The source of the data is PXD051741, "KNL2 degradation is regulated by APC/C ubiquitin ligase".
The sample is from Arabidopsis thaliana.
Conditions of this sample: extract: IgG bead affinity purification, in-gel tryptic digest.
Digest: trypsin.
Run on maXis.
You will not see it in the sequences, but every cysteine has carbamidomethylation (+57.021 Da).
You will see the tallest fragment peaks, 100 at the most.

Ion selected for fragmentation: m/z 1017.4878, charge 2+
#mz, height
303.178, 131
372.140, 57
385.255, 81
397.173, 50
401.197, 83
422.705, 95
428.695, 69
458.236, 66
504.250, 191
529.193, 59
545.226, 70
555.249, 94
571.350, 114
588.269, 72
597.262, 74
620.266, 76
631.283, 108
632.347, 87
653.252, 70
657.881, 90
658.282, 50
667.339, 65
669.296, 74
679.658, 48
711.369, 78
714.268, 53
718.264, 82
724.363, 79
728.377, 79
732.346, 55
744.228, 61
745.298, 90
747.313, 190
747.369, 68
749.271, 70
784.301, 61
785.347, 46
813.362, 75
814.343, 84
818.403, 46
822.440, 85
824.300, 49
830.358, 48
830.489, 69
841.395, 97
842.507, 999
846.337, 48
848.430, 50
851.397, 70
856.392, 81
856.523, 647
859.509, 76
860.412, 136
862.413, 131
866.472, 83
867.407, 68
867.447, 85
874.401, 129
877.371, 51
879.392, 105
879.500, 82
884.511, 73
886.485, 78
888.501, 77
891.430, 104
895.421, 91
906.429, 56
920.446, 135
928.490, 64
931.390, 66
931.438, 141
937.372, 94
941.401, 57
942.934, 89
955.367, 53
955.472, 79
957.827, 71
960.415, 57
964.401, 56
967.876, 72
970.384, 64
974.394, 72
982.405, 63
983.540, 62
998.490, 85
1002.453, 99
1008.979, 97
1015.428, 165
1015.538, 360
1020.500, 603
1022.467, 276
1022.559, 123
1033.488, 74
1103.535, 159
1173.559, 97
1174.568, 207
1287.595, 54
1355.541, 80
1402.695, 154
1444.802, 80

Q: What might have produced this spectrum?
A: SNVTETDIAEINDKGGSGAR (0.99)

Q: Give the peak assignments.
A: y3 = 303.18, y6 = 504.25, y7 = 632.35, b7 = 747.31, y8 = 747.37, b8 = 860.41, y17^2 = 867.41, b9 = 931.44, precursor-NH3^2 = 1008.98, y11 = 1103.54, b11 = 1173.56, y12 = 1174.57, b12 = 1287.60, y14 = 1402.70

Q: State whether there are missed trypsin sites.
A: 1, namely after K14.

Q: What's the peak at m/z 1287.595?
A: At m/z 1287.595: b12, corresponding to the first 12 residues (SNVTETDIAEIN), charge 1+.

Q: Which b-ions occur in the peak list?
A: b7, b8, b9, b11 and b12.

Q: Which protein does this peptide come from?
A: Kinetochore-associated protein KNL-2 homolog (KNL2, F4KCE9), residues 162 to 181; the same sequence is also encoded elsewhere (other genes: 3).